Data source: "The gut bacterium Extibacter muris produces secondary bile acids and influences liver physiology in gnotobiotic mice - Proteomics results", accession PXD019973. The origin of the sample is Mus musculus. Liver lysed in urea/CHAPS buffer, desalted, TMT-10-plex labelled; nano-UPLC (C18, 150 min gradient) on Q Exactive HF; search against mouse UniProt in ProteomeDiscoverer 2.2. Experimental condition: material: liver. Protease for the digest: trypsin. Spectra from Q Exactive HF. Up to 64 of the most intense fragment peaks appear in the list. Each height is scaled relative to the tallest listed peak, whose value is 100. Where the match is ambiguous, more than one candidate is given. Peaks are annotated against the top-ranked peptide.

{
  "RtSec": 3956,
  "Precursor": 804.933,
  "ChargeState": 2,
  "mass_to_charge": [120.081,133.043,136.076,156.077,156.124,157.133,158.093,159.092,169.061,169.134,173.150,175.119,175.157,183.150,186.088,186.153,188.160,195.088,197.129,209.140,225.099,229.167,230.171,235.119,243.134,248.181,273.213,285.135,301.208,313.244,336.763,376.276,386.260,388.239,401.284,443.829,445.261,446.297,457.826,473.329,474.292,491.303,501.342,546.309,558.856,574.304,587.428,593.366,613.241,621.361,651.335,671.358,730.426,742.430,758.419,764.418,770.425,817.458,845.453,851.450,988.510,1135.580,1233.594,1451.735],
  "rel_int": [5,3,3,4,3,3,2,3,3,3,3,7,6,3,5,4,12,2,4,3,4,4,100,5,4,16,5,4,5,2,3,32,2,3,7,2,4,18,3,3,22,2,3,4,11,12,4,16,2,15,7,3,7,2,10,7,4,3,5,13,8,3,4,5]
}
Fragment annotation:
* 120.08 = imm. F
* 133.04 = imm. C(cam)
* 230.17 = cleaved tag
* 376.28 = y1
* 446.30 = a2
* 474.29 = b2
* 491.30 = y2
* 593.37 = a3
* 621.36 = b3
* 651.34 = y3
* 730.43 = a4
* 758.42 = b4
* 764.42 = y4
* 817.46 = a5
* 845.45 = b5
* 851.45 = y5
* 988.51 = y6
* 1135.58 = y7
* 1233.59 = b8
Interpretation: [TMT6plex]-PFFHSLC[Carbamidomethyl]DK[TMT6plex]
Probability correct: 0.99
Modifications: a TMT 6/10/11-plex tag on the N-terminus, carbamidomethylation on C7 and a TMT 6/10/11-plex tag on K9 | Molecular formula: C69[13C]8H115N15[15N]2O18S | Calculated monoisotopic mass: 1607.8536 Da | Bonds covered: 7 of 8 | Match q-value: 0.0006 | From protein: Thioredoxin (Txn, P10639) | Location: 40-48 | Protein's organism: Mus musculus